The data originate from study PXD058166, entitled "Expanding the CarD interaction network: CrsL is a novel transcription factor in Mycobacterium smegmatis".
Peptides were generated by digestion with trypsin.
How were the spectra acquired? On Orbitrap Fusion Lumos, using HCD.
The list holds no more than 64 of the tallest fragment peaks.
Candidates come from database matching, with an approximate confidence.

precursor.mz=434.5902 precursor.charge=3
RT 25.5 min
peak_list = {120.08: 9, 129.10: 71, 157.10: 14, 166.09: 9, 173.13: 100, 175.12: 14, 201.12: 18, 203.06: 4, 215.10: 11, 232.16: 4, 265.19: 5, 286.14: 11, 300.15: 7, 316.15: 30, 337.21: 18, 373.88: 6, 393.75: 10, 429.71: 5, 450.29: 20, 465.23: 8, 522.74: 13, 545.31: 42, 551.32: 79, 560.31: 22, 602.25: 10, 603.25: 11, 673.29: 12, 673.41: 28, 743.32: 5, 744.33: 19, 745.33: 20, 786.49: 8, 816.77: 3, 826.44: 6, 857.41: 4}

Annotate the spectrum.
[(173.13, "a2"), (175.12, "y1"), (201.12, "b2"), (203.06, "int SD"), (316.15, "int LSD"), (337.21, "y6^2"), (393.75, "y7^2"), (450.29, "y8^2"), (545.31, "y5"), (551.32, "y10^2"), (673.41, "y6"), (786.49, "y7")]

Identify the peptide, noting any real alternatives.
SLSDLLKGKQGR
ID confidence: firm